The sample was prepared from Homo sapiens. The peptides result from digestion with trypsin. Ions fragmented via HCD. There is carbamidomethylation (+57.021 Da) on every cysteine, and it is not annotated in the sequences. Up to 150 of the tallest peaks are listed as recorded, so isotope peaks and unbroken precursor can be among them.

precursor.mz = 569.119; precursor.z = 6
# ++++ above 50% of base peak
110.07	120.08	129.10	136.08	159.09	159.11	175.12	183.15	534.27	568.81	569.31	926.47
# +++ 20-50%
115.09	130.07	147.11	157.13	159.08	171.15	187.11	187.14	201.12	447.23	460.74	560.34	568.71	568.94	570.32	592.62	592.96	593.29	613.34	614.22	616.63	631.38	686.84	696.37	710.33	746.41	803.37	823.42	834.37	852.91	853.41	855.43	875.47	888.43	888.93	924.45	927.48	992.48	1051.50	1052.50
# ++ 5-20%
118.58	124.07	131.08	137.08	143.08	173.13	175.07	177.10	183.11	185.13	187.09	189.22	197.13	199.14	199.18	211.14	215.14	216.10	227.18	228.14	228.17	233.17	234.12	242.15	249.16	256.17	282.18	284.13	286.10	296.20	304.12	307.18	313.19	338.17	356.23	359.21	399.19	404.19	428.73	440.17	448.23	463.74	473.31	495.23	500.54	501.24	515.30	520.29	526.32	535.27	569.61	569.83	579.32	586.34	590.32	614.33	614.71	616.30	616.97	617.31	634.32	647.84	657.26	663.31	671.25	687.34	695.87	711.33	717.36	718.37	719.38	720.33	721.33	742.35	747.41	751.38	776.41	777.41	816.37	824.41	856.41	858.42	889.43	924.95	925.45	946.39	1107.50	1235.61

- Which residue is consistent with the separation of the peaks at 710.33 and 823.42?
  Peak-to-peak difference 113.09; matches leucine or isoleucine (L/I), residue mass 113.08.

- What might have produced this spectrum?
  LASHWDLPMLSAGALAAGFQHKDSEYSHLTR
Probability: 99%

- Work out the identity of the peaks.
  y1 175.12, y4 526.32, y5 613.34, y5 2+ 307.18, y6 776.41, y8 992.48, y9 1107.50, y10 1235.61, y11 2+ 686.84, y13 2+ 824.41, y14 2+ 852.91, y15 2+ 888.43, y15 3+ 592.62, y16 3+ 616.30, b2 185.13, b6 710.33, b7 823.42, b8 2+ 460.74, b9 1051.50, y12-NH3 2+ 742.35, a2 157.13, int. SAG 216.10, int. GAL 242.15, int. ALA 256.17, int. AGAL 313.19, int. AGFQ 404.19, imm H 110.07, imm F 120.08, imm Y 136.08, imm W 159.09, imm Y iso1 137.08, y15 3+ iso1 592.96, y15 3+ iso2 593.29, y16 3+ iso1 616.63, y16 3+ iso2 616.97, y16 3+ iso3 617.31, y6 iso1 777.41, y14 2+ iso1 853.41, y15 2+ iso1 888.93, y15 2+ iso2 889.43, b9 iso1 1052.50

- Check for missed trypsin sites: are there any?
  Yes, 1; the enzyme did not cut after K22.